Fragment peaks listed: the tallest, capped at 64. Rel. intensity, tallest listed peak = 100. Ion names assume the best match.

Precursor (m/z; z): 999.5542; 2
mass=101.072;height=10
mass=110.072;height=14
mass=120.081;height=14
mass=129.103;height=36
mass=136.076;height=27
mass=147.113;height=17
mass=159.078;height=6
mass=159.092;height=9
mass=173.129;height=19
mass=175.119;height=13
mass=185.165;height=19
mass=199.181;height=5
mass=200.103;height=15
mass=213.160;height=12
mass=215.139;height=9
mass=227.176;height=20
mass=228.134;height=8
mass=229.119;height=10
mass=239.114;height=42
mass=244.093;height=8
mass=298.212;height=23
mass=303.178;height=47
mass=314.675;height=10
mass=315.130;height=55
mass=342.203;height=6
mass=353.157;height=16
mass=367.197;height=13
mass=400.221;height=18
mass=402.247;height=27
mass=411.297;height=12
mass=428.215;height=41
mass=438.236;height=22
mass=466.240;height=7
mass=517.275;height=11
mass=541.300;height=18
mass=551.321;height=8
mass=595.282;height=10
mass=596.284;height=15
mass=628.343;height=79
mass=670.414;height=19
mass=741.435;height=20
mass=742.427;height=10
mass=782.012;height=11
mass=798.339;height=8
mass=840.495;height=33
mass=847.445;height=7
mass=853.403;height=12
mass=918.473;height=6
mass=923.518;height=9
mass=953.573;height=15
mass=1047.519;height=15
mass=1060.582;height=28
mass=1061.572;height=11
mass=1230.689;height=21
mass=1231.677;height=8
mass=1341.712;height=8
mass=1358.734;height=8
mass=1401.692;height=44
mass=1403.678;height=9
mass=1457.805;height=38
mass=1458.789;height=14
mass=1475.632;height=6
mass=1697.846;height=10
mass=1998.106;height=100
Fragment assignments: 147.113 -> y1; 367.197 -> y3; 438.236 -> y4; 551.321 -> y5; 923.518 -> y9; 1060.582 -> y10; 1230.689 -> y12; 1358.734 -> y13; 1457.805 -> y14; 200.103 -> b2; 315.130 -> b3; 428.215 -> b4; 541.300 -> b5; 129.103 -> y1-H2O; 1341.712 -> y13-NH3; 400.221 -> a4; 1998.106 -> p; 298.212 -> IIA internal; 342.203 -> DLI internal; 101.072 -> Imm-Q; 110.072 -> Imm-H; 136.076 -> Imm-Y
Candidate sequences:
1) AQDLIVQGIHATSIIAGYK - 99%
Mods: none; Monoisotopic mass: 1997.0946 Da; Precursor mass error: -0.4 ppm; Intensity explained: 44%; Bond coverage: 12 of 18; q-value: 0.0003; Protein: T-complex protein 1 subunit alpha (Tb11.01.8510, Q381B0); Residues: 61-79; Protein's organism: Trypanosoma brucei

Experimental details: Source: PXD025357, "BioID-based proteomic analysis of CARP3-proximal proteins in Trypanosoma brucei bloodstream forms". This sample is of Trypanosoma brucei origin. Sample details: material: cells; time: bloodstream form. Proteolytic enzyme: trypsin. The mass spectrometer was Q Exactive. Multiply charged fragments may be listed at their singly charged m/z, since the data were charge-deconvoluted.